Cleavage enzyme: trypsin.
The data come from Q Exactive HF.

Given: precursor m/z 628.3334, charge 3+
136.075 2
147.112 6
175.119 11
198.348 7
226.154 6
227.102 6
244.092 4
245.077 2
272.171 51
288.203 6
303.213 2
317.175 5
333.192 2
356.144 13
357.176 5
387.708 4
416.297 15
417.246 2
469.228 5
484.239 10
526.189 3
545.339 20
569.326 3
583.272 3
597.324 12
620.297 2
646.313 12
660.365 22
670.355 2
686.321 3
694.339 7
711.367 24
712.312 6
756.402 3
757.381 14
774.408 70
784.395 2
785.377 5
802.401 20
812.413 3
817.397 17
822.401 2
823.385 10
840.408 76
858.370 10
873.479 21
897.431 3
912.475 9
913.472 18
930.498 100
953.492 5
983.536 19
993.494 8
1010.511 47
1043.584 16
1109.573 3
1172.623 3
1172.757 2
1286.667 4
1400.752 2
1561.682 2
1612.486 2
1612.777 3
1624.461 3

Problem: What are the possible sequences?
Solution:
1. KPEEINELGVNDELRK | 0.99

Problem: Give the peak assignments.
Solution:
| m/z | ion |
|---|---|
| 147.112 | y1 |
| 226.154 | b2 |
| 227.102 | internal PE |
| 244.092 | internal NE |
| 245.077 | internal DE |
| 303.213 | y2 |
| 356.144 | internal PEE |
| 357.176 | internal EIN |
| 387.708 | y6^2+ |
| 416.297 | y3 |
| 469.228 | internal PEEI |
| 484.239 | b4 |
| 545.339 | y4 |
| 569.326 | a5 |
| 583.272 | internal PEEIN |
| 597.324 | b5 |
| 660.365 | y5 |
| 694.339 | b6-NH3 |
| 711.367 | b6 |
| 712.312 | internal PEEINE |
| 756.402 | y6-H2O |
| 757.381 | y6-NH3 |
| 774.408 | y6 |
| 812.413 | a7 |
| 822.401 | b7-H2O |
| 823.385 | b7-NH3 |
| 840.408 | b7 |
| 873.479 | y7 |
| 913.472 | y8-NH3 |
| 930.498 | y8 |
| 953.492 | b8 |
| 993.494 | b9-NH3 |
| 1010.511 | b9 |
| 1043.584 | y9 |
| 1109.573 | b10 |
| 1172.623 | y10 |
| 1286.667 | y11 |